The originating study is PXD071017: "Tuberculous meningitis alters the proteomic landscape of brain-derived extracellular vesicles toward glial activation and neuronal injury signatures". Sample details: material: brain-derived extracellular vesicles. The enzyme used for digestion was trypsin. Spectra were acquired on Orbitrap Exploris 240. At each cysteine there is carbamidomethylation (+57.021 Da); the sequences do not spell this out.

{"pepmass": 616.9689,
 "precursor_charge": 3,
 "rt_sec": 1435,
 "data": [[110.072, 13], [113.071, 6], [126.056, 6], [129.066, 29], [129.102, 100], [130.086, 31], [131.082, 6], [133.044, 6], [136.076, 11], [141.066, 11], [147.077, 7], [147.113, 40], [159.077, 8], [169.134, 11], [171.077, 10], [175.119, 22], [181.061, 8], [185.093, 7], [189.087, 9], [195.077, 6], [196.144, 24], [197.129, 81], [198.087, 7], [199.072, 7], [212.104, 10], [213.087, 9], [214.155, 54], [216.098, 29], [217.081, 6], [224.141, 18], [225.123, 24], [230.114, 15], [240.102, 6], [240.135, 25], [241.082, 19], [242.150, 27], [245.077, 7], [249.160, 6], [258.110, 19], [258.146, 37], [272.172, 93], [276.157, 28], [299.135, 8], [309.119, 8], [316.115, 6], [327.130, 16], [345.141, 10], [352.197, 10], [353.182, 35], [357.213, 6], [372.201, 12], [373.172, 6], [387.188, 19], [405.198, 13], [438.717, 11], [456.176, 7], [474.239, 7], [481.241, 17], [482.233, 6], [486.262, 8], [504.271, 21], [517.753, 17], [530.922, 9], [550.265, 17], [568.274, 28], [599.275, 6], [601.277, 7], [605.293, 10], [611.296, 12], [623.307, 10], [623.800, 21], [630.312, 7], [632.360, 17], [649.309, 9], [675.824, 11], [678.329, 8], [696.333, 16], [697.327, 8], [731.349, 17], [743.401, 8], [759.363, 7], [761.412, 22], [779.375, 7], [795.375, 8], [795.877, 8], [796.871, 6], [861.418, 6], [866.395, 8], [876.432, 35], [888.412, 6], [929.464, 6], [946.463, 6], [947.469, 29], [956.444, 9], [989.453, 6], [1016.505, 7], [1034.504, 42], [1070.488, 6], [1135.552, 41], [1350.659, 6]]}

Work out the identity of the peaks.
y1 (147.11) | y2 (276.16) | y3 (405.20) | y4 (504.27) | y5 (632.36) | y6 (761.41) | y7 (876.43) | y7^2 (438.72) | y8 (947.47) | y8^2 (474.24) | y9 (1034.50) | y9^2 (517.75) | y10 (1135.55) | y10^2 (568.27) | y12 (1350.66) | y12^2 (675.82) | b2 (242.15) | y1-18 (129.10) | y1-17 (130.09) | y2-18 (258.15) | y3-18 (387.19) | y4-18 (486.26) | y6-18 (743.40) | y6-18^2 (372.20) | y8-18 (929.46) | y9-18 (1016.51) | y11-18^2 (623.31) | y11-17^2 (623.80) | y13-18^2 (731.35) | y14-18^2 (795.38) | b2-18 (224.14) | b2-17 (225.12) | b3-18 (352.20) | b3-17 (353.18) | b4-18 (481.24) | b4-17 (482.23) | b6-18 (696.33) | b6-17 (697.33) | b9-17 (956.44) | b10-18 (1070.49) | a2 (214.16) | parent-17^3 (611.30) | internal SA-28 (131.08) | internal SA-18 (141.07) | internal SA (159.08) | internal TS-18 (171.08) | internal TS (189.09) | internal SQ-18 (198.09) | internal ES-18 (199.07) | internal QT-18 (212.10) | internal SQ (216.10) | internal ES (217.08) | internal QT (230.11) | internal DE (245.08) | internal QE (258.11) | internal ADE (316.12) | internal QES-18 (327.13) | internal QES (345.14) | internal EKV (357.21) | internal DEK (373.17) | y14-18^2 M+1 (795.88)

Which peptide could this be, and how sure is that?
QLQESQTSADEKVEEK (0.99)

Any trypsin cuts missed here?
n = 1; after K12.

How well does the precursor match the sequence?
Expected m/z 616.9656; deviation +5.4 ppm.

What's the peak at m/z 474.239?
The signal at m/z 474.239 is annotated y8^2: the last 8 residues (ADEKVEEK), charge 2+.